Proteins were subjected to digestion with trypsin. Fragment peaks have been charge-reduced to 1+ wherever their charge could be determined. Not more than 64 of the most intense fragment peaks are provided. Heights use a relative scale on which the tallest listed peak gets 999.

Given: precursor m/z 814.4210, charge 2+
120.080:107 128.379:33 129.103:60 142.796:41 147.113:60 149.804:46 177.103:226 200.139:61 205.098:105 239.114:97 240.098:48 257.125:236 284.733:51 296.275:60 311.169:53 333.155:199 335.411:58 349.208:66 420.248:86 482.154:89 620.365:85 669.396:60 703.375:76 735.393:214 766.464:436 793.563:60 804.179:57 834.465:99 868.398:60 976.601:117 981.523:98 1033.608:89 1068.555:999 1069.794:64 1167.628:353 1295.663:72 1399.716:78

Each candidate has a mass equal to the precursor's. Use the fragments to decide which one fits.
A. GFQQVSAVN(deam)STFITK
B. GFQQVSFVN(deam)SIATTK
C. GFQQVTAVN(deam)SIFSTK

B: GFQQVSFVN(deam)SIATTK.

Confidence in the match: near certain
Assigned peaks:
120.080  immonium F
129.103  y1-H2O
147.113  y1
177.103  a2
205.098  b2
257.125  internal QQ
333.155  b3
349.208  y3
420.248  y4
620.365  y6
703.375  y13-H2O^2
735.393  y7
834.465  y8
981.523  y9
1068.555  y10
1167.628  y11
1295.663  y12